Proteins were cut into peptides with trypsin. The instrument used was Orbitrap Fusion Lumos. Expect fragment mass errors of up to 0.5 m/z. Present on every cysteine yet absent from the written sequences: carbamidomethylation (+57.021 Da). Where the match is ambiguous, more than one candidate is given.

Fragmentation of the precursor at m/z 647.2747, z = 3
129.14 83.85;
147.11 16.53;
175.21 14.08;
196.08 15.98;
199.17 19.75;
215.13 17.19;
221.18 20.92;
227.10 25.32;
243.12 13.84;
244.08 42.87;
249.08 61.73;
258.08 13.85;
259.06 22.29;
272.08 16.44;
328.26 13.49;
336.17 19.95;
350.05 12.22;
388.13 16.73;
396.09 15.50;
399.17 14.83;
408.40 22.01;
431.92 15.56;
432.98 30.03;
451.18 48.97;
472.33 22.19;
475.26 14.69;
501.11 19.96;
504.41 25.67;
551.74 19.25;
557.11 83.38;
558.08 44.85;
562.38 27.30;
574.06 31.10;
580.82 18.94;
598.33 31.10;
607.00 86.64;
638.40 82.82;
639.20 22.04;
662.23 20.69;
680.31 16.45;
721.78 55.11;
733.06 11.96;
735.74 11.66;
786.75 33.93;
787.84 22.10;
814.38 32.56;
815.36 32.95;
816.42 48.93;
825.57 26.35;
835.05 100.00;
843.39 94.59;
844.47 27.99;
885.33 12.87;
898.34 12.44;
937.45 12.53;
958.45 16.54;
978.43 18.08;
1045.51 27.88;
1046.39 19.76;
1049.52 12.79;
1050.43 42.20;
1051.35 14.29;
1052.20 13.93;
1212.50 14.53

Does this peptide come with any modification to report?
Yes, modified as follows: cyclisation to pyroglutamate on the N-terminus.

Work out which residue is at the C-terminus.
That is arginine (R).

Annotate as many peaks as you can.
y1 at 175.21, a2 at 244.08, b2 at 272.08, y14^3+ at 557.11, b10-H2O^2+ at 580.82, y10^2+ at 607.00, y12^2+ at 721.78, y13^2+ at 786.75, y14^2+ at 835.05, y8 at 978.43, y10 at 1212.50

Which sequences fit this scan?
[Gln->pyro-Glu]-QCPETEPHDTKEENSR [98%]

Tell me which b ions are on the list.
b2.